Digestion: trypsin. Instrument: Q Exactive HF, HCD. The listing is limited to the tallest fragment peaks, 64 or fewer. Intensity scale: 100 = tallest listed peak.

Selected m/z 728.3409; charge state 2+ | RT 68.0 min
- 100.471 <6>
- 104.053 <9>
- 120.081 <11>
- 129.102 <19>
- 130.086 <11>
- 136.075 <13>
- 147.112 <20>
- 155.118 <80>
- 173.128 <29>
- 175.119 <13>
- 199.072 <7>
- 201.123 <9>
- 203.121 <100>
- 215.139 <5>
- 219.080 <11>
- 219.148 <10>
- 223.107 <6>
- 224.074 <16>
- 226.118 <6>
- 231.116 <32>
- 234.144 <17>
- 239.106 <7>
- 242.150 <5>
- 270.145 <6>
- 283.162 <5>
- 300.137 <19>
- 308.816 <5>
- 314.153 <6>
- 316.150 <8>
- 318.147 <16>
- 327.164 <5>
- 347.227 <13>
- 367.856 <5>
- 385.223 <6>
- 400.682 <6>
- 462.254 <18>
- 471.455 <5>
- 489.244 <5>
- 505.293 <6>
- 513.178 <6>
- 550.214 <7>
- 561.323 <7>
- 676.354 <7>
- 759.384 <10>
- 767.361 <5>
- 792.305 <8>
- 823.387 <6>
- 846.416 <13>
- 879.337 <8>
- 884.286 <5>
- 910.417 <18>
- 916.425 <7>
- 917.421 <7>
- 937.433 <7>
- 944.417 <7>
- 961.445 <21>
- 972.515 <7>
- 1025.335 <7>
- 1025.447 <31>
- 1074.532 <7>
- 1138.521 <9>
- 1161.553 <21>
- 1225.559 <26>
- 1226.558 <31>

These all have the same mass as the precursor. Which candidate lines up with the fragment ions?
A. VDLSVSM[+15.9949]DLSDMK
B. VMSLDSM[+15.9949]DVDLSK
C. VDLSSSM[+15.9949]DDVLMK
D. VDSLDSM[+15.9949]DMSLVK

Best fit: B

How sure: 99%
Assignments:
104.053  imm(M)
129.102  y1-H2O
130.086  y1-NH3
147.112  y1
173.128  internal-SL-CO
201.123  internal-SL
203.121  a2
219.080  internal-MS
231.116  b2
234.144  y2
300.137  b3-H2O
316.150  internal-SLD
318.147  b3
347.227  y3
462.254  y4
561.323  y5
676.354  y6
759.384  y7-CH4SO
823.387  y7
846.416  y8-CH4SO
910.417  y8
961.445  y9-CH4SO
1025.447  y9
1074.532  y10-CH4SO
1138.521  y10
1161.553  y11-CH4SO
1225.559  y11
1226.558  y11 isotope